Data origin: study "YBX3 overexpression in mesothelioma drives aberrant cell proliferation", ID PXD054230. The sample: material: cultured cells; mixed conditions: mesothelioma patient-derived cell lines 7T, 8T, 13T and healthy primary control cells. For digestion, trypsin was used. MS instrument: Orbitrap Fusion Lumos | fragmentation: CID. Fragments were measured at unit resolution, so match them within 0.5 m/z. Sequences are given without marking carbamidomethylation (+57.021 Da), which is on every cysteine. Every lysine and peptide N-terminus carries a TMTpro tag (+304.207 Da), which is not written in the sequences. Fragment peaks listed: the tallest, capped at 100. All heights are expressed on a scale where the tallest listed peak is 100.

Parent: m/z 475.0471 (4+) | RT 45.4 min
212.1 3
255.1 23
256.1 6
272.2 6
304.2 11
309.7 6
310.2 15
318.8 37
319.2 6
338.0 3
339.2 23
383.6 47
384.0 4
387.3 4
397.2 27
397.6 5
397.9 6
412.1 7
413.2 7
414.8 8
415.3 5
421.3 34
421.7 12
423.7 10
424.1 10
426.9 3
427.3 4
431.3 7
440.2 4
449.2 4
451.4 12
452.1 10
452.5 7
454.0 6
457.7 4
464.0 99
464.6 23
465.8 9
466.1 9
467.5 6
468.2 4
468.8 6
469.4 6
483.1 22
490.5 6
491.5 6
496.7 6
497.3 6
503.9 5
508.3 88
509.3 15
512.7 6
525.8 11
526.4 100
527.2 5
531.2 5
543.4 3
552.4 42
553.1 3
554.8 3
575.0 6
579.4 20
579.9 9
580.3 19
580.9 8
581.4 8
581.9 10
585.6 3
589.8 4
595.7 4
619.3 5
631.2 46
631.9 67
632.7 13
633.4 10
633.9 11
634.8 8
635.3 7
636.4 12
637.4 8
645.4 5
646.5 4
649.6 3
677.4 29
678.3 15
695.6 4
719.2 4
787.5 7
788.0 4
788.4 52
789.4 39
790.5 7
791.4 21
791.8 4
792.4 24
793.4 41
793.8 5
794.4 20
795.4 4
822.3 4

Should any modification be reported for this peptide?
No reportable modification.

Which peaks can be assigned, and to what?
318.8 [y3(2+)], 424.1 [y5(2+)], 451.4 [y1], 508.3 [y2], 509.3 [y2 isotope], 526.4 [b5(2+)], 552.4 [y8(2+)], 631.2 [b7(2+)], 636.4 [y3]

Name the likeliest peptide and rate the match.
KGEGAPIQGK, 0.95